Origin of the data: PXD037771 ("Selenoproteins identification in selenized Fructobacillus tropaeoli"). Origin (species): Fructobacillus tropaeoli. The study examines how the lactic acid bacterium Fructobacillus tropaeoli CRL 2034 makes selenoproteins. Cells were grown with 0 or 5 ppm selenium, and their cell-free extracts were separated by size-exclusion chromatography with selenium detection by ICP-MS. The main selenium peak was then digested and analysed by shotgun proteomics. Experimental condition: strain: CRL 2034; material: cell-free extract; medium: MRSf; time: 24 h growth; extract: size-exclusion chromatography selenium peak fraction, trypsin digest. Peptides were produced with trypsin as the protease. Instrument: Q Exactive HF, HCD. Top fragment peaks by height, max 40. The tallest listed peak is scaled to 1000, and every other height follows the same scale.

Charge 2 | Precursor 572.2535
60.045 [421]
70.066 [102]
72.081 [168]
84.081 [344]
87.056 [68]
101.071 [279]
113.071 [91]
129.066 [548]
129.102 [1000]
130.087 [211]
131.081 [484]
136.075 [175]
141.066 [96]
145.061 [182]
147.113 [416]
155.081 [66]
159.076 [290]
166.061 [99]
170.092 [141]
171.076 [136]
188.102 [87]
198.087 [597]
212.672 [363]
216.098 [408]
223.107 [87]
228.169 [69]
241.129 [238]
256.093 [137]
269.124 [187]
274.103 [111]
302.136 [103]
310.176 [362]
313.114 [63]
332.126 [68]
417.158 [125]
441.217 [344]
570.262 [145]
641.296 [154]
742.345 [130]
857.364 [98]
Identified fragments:
m/z 129.102: y1-H2O
m/z 198.087: b3-H2O
m/z 129.066: b2
m/z 131.081: int(SA-CO)
m/z 60.045: immonium S
m/z 147.113: y1
m/z 216.098: b3
m/z 310.176: y2
m/z 84.081: immonium K-NH3
m/z 441.217: y3
m/z 159.076: int(SA)
m/z 101.071: a2
m/z 130.087: y1-NH3
m/z 269.124: b4-H2O
m/z 145.061: int(GS)
m/z 136.075: immonium Y
m/z 641.296: y5
m/z 570.262: y4
m/z 256.093: int(SAD-H2O)
m/z 742.345: y6
m/z 417.158: int(DTAE)
m/z 274.103: int(SAD)
m/z 302.136: int(TAE)
m/z 857.364: y7
m/z 141.066: int(SA-H2O)
m/z 188.102: a3
m/z 332.126: int(AEM)
Best hit: AGSADTAEMYK (99%)
Modified residues: none; Error: +0.9 ppm; Explained intensity: 82%; Backbone bonds with an ion: 9 of 10; Protein match: Small ribosomal subunit protein bS20 (rpsT, A0A3F3H206); Residues: 41-51; Species: Fructobacillus tropaeoli